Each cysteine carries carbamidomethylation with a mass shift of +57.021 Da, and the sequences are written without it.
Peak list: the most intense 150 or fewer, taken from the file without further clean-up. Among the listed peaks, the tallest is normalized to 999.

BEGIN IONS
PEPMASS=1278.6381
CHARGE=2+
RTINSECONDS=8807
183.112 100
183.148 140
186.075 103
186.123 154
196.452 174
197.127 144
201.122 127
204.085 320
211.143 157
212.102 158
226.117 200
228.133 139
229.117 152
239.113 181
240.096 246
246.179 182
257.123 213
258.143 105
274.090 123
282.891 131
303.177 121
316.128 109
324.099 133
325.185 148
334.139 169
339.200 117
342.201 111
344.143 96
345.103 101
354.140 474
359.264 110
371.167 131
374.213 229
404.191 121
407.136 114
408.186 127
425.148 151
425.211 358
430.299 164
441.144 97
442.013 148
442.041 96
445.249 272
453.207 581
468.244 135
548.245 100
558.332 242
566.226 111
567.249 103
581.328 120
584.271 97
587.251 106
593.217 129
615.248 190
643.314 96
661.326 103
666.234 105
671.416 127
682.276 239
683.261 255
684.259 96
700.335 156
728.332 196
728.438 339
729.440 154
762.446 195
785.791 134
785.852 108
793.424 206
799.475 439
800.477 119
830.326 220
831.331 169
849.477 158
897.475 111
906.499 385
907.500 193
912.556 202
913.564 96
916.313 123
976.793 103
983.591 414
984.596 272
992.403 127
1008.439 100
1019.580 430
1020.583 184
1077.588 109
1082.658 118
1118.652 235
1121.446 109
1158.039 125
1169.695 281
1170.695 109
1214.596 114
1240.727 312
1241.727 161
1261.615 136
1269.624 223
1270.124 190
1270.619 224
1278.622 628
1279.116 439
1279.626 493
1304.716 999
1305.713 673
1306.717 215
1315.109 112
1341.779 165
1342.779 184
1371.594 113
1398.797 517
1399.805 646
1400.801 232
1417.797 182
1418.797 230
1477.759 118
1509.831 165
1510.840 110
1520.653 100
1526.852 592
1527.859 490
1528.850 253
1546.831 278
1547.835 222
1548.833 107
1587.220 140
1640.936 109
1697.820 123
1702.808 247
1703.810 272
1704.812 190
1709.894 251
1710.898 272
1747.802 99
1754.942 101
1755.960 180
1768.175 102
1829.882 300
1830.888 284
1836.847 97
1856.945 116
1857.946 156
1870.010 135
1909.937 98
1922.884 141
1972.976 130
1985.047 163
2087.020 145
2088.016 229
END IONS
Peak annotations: 246.179 is y(2) +VK | 359.264 is y(3) +I | 430.299 is y(4) +A | 762.446 is y(7) +GQF | 849.477 is y(8) +S | 906.499 is y(9) +G | 1019.580 is y(10) +L | 1118.652 is y(11) +V | 1304.716 is y(13) +GE | 1417.797 is y(14) +I | 1546.831 is y(15) +E | 1709.894 is y(16) +Y | 2087.020 is y(19) +DDF | 1214.596 is y(22)^2+ +QNV | 257.123 is b(2) +QQ | 371.167 is b(3) +N | 239.113 is b(2)-H2O | 240.096 is b(2)-NH3 | 354.140 is b(3)-NH3 | 453.207 is b(4)-NH3 | 567.249 is b(5)-H2O | 682.276 is b(6)-H2O | 683.261 is b(6)-NH3 | 830.326 is b(7)-NH3 | 992.403 is b(8)-H2O | 1121.446 is b(9)-H2O | 1520.653 is b(13)-NH3 | 1269.624 is precursor-H2O^2+ | 1278.622 is precursor^2+ | 258.143 is internal LGS | 342.201 is internal EVL | 404.191 is internal GQFA | 684.259 is b(6)-NH3 isotope | 831.331 is b(7)-NH3 isotope | 907.500 is y(9) isotope | 1020.583 is y(10) isotope | 1270.124 is precursor-H2O^2+ isotope | 1270.619 is precursor-H2O^2+ 2nd isotope | 1279.116 is precursor^2+ isotope | 1279.626 is precursor^2+ 2nd isotope | 1305.713 is y(13) isotope | 1306.717 is y(13) 2nd isotope | 1418.797 is y(14) isotope | 1547.835 is y(15) isotope | 1548.833 is y(15) 2nd isotope | 1710.898 is y(16) isotope | 2088.016 is y(19) isotope
Interpretation: QQNVDDFYEIGEVLGSGQFAIVK (prob. 0.99)
Modifications: none | Chemical formula: C115H174N28O38 | Precursor mass error: +2.8 ppm | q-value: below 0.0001 | Source protein: non-specific serine/threonine protein kinase (DAPK2, A0A671UI10) | Taxon: Sparus aurata | Measured neutral mass: 2555.262 Da | Order not fixed by the main ion series: D5-F7, G11-E12, G17-F19, V22-K23

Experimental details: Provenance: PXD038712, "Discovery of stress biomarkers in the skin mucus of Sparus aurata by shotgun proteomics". Sample species: Sparus aurata. Sample conditions: material: skin mucus; treatment: hypoxia. Proteins were digested with trypsin. The instrument in this experiment was Q Exactive.